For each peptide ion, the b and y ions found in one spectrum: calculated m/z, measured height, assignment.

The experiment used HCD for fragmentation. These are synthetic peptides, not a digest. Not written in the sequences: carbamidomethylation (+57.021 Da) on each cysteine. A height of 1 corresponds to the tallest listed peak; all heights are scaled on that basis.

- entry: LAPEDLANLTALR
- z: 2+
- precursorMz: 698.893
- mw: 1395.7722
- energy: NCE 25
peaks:
175.12: 0.01 y1 / 185.13: 0.02 b2 / 359.24: 0.01 y3 / 460.29: 0.03 y4 / 526.25: 0.02 b5 /
573.37: 0.01 y5 / 606.83: 1.00 y11^2+ / 642.35: 0.04 y12^2+ / 687.41: 0.04 y6 / 758.45: 0.06 y7 /
871.54: 0.02 y8 / 986.56: 0.05 y9 / 1115.61: 0.02 y10 / 1212.66: 0.05 y11
//

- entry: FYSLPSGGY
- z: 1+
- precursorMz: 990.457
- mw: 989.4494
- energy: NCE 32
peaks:
182.08: 0.05 y1 / 239.10: 0.05 y2 / 296.12: 0.06 y3 / 311.14: 0.15 b2 / 383.16: 0.12 y4 /
398.17: 0.19 b3 / 480.21: 1.00 y5 / 593.29: 0.07 y6
//

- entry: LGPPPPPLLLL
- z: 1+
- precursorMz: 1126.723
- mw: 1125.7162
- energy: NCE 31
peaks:
268.17: 0.08 b3 / 365.22: 0.14 b4 / 462.27: 0.16 b5 / 559.32: 0.07 b6 / 568.41: 0.05 y5 /
665.46: 0.43 y6 / 762.51: 1.00 y7 / 769.46: 0.07 b8 / 859.57: 0.88 y8 / 882.54: 0.10 b9 /
956.62: 0.79 y9 / 995.63: 0.07 b10 / 1013.64: 0.04 y10
//

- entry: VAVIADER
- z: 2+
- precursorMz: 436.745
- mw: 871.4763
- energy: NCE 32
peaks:
171.11: 0.67 b2 / 175.12: 0.17 y1 / 270.18: 0.17 b3 / 302.16: 0.02 y5^2+ / 304.16: 1.00 y2 /
419.19: 0.09 y3 / 490.23: 0.61 y4 / 603.31: 0.83 y5 / 702.38: 0.77 y6 / 773.42: 0.43 y7
//

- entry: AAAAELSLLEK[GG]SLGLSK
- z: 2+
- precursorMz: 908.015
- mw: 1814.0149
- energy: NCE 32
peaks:
143.08: 0.21 b2 / 147.11: 0.11 y1 / 214.12: 0.48 b3 / 234.14: 0.26 y2 / 285.16: 0.21 b4 /
347.23: 0.08 y3 / 404.25: 0.38 y4 / 414.20: 0.36 b5 / 517.33: 0.13 y5 / 527.28: 0.16 b6 /
604.37: 0.38 y6 / 701.42: 0.06 y12^2+ / 727.40: 0.06 b8 / 846.50: 0.28 y7 / 975.55: 0.59 y8 /
1088.63: 0.77 y9 / 1201.72: 0.38 y10 / 1288.75: 1.00 y11 / 1401.83: 0.51 y12 / 1530.87: 0.19 y13
//

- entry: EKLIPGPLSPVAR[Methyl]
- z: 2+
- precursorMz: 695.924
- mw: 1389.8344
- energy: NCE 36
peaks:
189.13: 0.04 y1 / 258.14: 0.15 b2 / 371.23: 0.32 b3 / 377.23: 0.02 y7^2+ / 454.27: 0.04 y9^2+ /
484.31: 0.09 b4 / 543.32: 0.03 y5 / 656.41: 0.01 y6 / 753.46: 0.03 y7 / 810.48: 0.06 y8 /
907.54: 1.00 y9 / 1020.62: 0.05 y10 / 1133.70: 0.04 y11
//